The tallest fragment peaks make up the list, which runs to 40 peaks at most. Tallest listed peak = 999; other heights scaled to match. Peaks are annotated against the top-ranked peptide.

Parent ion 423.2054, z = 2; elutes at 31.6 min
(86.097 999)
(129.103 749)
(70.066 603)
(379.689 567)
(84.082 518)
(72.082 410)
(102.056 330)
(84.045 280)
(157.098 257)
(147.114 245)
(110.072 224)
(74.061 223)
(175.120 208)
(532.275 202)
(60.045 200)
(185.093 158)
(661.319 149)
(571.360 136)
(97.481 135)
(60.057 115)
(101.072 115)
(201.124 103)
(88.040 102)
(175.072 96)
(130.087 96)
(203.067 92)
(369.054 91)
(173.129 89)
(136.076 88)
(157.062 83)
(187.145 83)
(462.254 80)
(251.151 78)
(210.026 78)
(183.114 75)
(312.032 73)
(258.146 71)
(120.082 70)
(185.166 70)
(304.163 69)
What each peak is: 86.10 imm L/I, 70.07 imm P, 379.69 y6(2+), 102.06 imm E, 84.05 imm E-18, 157.10 a2, 175.12 y1, 532.28 y4, 60.05 a1, 185.09 b2, 661.32 y5, 88.04 imm D, 304.16 y2
Peptide call: SPEDIER
Confidence: 75%
Not ruled out: SPEQEQK - 25%
Precursor neutral mass: 844.396 Da

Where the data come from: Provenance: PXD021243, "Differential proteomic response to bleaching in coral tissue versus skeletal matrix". Conditions of this sample: organism: Montipora capitata; material: skeletal matrix; treatment: non-bleached. For digestion, trypsin was used. Precursors were fragmented using HCD; instrument: Q Exactive.